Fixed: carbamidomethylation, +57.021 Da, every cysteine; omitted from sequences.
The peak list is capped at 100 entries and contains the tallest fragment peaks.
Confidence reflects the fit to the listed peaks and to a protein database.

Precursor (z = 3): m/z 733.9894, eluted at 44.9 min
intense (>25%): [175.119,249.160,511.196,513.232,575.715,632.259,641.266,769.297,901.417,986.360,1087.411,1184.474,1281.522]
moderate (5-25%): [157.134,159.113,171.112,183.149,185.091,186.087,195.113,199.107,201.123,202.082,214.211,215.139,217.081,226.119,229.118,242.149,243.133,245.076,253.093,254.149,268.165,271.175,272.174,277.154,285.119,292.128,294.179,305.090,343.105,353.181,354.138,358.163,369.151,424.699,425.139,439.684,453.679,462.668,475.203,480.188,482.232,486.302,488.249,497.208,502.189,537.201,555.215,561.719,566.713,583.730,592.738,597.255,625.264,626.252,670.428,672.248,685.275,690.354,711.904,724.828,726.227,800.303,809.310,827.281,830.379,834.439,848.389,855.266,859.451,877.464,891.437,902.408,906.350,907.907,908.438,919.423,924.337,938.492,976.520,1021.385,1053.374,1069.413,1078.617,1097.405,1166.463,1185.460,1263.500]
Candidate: LYQGAGGSGGAPPTGEDGDHDEL (strong)
Modifications: none
Monoisotopic mass: 2198.9352 Da
Mass error: +5.1 ppm
Bonds covered: 9 of 22
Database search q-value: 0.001
Residues the ladder does not order: L1-Y2, Q3-G10, G15-E16, G18-D19, H20-L23
Annotated peaks: 513.23: y4 | 685.28: y6 | 800.30: y7 | 986.36: y9 | 1087.41: y10 | 1184.47: y11 | 592.74: y11 2+ | 1281.52: y12 | 641.27: y12 2+ | 277.15: b2 | 848.39: b10 | 919.42: b11 | 243.13: y2-H2O | 358.16: y3-H2O | 1069.41: y10-H2O | 1166.46: y11-H2O | 583.73: y11-H2O 2+ | 1263.50: y12-H2O | 632.26: y12-H2O 2+ | 830.38: b10-H2O | 901.42: b11-H2O | 902.41: b11-NH3 | 249.16: a2 | 186.09: int. GAG | 202.08: int. GGS | 226.12: int. GAP | 353.18: int. PPTG | 425.14: int. DGDH | 597.26: int. PPTGED

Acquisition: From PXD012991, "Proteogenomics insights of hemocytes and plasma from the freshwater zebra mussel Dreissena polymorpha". Taxon: Dreissena polymorpha. Digestion protease: trypsin. The experiment used Q Exactive as its mass spectrometer.